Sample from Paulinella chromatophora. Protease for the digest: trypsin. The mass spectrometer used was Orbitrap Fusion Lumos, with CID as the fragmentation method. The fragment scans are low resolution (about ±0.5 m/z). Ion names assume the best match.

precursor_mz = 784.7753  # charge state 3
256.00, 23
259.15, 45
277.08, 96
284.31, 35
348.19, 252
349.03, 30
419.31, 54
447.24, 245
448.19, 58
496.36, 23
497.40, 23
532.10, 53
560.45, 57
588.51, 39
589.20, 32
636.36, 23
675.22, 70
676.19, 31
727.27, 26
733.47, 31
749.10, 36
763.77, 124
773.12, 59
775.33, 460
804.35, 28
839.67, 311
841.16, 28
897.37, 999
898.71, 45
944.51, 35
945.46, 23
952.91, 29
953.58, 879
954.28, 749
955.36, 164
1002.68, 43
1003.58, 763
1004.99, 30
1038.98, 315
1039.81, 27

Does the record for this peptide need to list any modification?
Yes, list oxidation on M1, a TMT 6/10/11-plex tag on K15 and a TMT 6/10/11-plex tag on K16.

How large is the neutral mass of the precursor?
2351.304 Da = 3 × (m/z − 1.00728).

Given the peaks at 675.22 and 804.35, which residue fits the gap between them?
Difference 129.13, in line with glutamate (E) (residue mass 129.04).

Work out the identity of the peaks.
* 897.37 = y11++
* 953.58 = y12++
* 1003.58 = y13++
* 775.33 = y9++
* 1038.98 = y14++
* 839.67 = y10++
* 348.19 = b3
* 447.24 = b4
* 277.08 = b2
* 675.22 = b6
* 448.19 = b4 isotope
* 560.45 = b5
* 259.15 = b2-H2O
* 588.51 = y6++
* 676.19 = b6 isotope
* 733.47 = y2
* 804.35 = b7

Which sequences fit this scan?
M(+15.99)EAVLDEPYILLTDK(+229.16)K(+229.16) (prob. 99%)

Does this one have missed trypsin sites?
Count: 1. Location: after K15.

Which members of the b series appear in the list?
b2, b3, b4, b5, b6 and b7.

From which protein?
Chaperonin GroEL (groEL, B1X3Z7), residues 210 to 225; number of other genes with the same peptide: 1.

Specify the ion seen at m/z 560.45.
m/z 560.45 is assigned as b5, that is, the first 5 residues (MEAVL), charge 1+.